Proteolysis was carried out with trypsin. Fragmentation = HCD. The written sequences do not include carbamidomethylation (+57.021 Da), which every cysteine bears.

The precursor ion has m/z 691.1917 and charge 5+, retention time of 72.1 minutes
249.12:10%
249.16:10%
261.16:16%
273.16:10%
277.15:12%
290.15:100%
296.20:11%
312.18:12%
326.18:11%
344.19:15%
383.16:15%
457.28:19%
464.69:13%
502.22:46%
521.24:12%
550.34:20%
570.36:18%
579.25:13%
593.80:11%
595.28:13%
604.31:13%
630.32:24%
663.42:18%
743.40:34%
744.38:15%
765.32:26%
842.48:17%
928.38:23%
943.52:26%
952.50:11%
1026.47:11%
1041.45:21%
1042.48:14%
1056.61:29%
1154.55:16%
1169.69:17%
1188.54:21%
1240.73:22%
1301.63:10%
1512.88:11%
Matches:
* TIFLPQHTDADYILVVLSGKAILTVLKPDDR: 0.90
Elemental formula: C159H259N39O46; Precursor mass error: +2.7 ppm; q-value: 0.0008
Assigned peaks:
y2 290.15
y4 502.22
y6 743.40
y9 1056.61
y8 943.52
y5 630.32
y11 1240.73
b4-18 457.28
y10 1169.69
y7 842.48
int IF 261.16
b3-18 344.19
int PQHTD 579.25
int YI 277.15
y14 1512.88
int SGK 273.16
int YI-28 249.16